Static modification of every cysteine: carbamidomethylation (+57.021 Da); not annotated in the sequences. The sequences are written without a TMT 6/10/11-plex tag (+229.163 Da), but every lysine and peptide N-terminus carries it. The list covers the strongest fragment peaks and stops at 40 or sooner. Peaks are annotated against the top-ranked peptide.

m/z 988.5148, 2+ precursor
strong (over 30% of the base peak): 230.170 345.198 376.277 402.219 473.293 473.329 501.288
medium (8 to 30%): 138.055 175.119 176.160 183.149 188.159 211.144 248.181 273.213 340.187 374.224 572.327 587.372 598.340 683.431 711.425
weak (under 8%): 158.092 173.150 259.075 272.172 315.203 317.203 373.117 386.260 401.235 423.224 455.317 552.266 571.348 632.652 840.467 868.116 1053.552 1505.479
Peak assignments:
* 376.277 = y1 +K
* 473.329 = y2 +P
* 587.372 = y3 +N
* 345.198 = b1 +D
* 402.219 = b2 +G
* 501.288 = b3 +V
* 598.340 = b4 +P
* 711.425 = b5 +L
* 840.467 = b6 +E
* 455.317 = y2-18
* 683.431 = y4-17
* 317.203 = a1
* 374.224 = a2
* 473.293 = a3
* 183.149 = int(PL-28)
* 211.144 = int(PL)
* 340.187 = int(PLE)
* 230.170 = tag ion
Possible peptides:
  DGVPLEM[+15.9949]ECINPK (almost certain)
Formula: C79[13C]8H144N18[15N]2O27S2 | Theoretical neutral mass: 1975.0160 Da | Precursor mass error: -0.5 ppm | Explained intensity: 80% | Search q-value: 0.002 | Neutral mass: 1975.015 Da | Order taken from the database: M7-I10

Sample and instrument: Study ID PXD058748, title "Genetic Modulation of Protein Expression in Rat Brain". Origin (species): Rattus norvegicus. Sample conditions: material: whole brain. Peptides were produced with trypsin as the protease. MS2 spectra: HCD, acquired on Orbitrap Fusion.